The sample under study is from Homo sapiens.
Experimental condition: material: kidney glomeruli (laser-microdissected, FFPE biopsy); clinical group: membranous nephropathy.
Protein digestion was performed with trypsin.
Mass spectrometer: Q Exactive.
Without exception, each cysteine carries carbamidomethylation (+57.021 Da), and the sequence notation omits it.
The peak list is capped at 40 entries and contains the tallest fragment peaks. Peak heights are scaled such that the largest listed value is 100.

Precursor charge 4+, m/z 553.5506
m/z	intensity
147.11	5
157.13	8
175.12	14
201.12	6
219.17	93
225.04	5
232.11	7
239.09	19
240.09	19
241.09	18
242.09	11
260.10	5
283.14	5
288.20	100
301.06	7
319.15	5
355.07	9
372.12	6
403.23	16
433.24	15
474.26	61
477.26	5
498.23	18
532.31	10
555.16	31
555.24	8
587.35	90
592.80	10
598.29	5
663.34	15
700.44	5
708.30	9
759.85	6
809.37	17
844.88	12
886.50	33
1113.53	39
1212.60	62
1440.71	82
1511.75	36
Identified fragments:
y1	175.12
y2	288.20
y3	403.23
y4	474.26
y5	587.35
y6	700.44
y8	886.50
b9++	477.26
b10	1113.53
b11	1212.60
b12++	663.34
b13	1440.71
b14	1511.75
b11-NH3++	598.29
int(VC-CO)	232.11
int(VC)	260.10
Putative peptide: KGPGKQEEVCVIDALLADIR
Estimated probability: 99%
Formula: C95H163N27O31S
Calculated mass: 2210.1729 Da
Error: +0.2 ppm
Intensity explained: 62%
Cleavages seen: 11 of 19
Source protein: Inverted formin-2 (INF2, Q27J81)
Species: Homo sapiens
Order taken from the database: K1-V9